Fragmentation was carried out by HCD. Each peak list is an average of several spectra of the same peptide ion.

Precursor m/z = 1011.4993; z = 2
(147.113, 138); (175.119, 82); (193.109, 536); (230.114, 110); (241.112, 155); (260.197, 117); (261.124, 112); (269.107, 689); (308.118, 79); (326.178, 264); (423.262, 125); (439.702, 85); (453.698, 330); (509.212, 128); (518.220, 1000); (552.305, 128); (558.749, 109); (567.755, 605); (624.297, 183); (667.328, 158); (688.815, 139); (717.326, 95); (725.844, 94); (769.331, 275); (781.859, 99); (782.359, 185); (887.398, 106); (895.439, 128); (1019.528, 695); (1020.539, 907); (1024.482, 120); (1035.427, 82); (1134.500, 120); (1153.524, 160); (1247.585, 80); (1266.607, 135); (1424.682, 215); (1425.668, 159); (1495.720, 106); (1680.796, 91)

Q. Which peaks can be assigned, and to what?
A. 147.11 is y1 +K | 260.20 is y2 +L | 423.26 is y3 +Y | 552.31 is y4 +E | 667.33 is y5 +D | 782.36 is y6 +D | 895.44 is y7 +L | 1024.48 is y8 +E | 1153.52 is y9 +E | 1266.61 is y10 +L | 1424.68 is y12 +SA | 1495.72 is y13 +A | 1680.80 is y15 +GQ | 1425.67 is y12 M+1

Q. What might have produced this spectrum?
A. VIEGQASALEELDDEYLK 0.99

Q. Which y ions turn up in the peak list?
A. y1, y2, y3, y4, y5, y6, y7, y8, y9, y10, y12, y13 and y15.